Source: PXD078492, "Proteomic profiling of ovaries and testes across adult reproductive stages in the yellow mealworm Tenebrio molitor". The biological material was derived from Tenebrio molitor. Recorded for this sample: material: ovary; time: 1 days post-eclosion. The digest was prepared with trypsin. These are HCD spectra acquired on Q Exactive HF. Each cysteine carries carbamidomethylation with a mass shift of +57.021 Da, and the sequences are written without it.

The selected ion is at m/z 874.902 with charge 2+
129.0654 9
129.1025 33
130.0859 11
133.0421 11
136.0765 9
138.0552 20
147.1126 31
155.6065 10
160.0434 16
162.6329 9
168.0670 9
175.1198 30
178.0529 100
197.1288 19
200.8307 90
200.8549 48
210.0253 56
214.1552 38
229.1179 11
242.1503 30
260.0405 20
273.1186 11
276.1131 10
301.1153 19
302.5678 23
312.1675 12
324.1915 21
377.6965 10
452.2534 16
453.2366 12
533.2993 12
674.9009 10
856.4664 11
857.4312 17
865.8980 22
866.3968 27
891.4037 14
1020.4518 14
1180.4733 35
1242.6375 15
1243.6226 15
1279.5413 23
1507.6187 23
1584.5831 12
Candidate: QIVEVCEENDKEEK (confidence 99%)
Monoisotopic mass: 1747.7934 Da
Bonds covered: 7 of 13
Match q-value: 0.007
Protein's organism: Tenebrio molitor
Measured neutral mass: 1747.789 Da
Order not shown by the fragments: Q1-I2, V3-E4, E8-D10, K11-E13
Matched peaks:
y1-H2O 129.1025
y1-NH3 130.0859
imm C(cam) 133.0421
y1 147.1126
a2 214.1552
b2 242.1503
b3-NH3 324.1915
b4-H2O 452.2534
b4-NH3 453.2366
y4 533.2993
precursor-H2O++ 865.8980
precursor-NH3++ 866.3968
y7 891.4037
y8 1020.4518
y9 1180.4733
y10 1279.5413